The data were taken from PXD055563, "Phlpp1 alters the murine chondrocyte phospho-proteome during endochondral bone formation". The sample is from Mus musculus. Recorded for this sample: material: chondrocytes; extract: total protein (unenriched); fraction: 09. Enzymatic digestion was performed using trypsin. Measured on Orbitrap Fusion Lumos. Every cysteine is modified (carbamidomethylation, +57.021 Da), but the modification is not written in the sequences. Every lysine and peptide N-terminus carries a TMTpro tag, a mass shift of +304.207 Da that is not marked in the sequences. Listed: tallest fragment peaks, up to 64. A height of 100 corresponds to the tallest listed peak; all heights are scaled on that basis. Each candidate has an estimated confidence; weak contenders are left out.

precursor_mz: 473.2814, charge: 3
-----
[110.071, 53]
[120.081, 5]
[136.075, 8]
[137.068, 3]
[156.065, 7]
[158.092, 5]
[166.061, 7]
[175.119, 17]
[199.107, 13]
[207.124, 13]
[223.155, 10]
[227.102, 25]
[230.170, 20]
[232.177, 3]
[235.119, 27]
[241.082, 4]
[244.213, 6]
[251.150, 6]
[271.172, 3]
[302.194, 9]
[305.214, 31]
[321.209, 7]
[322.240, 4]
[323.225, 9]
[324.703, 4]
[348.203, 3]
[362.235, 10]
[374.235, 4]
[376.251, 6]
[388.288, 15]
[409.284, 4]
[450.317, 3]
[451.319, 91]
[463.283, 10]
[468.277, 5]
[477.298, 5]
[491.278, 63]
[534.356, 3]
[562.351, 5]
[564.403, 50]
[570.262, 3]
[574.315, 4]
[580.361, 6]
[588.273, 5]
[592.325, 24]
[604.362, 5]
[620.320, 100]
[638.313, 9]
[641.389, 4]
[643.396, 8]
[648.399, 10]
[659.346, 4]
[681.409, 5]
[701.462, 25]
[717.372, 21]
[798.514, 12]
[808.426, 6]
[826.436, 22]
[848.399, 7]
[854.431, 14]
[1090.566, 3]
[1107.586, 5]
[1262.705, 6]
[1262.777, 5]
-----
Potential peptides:
1) GEEPHIK (prob. 0.99)
Modified residues: only the fixed ones; Bond coverage: 6 of 6; Protein match: Transcription factor SOX-5 (Sox5, P35710); Protein's organism: Mus musculus; Precursor neutral mass: 1416.822 Da; Stretches of unproven order: none
Ions assigned: imm. H = 110.071 | internal-EP-CO = 199.107 | internal-PH-CO = 207.124 | internal-HI-CO = 223.155 | internal-EP = 227.102 | internal-PH = 235.119 | internal-HI = 251.150 | intact tag = 305.214 | internal-PHI = 348.203 | b1 = 362.235 | y1 = 451.319 | a2 = 463.283 | b2 = 491.278 | y2 = 564.403 | a3 = 592.325 | b3 = 620.320 | y3 = 701.462 | b4 = 717.372 | y4 = 798.514 | a5 = 826.436 | b5 = 854.431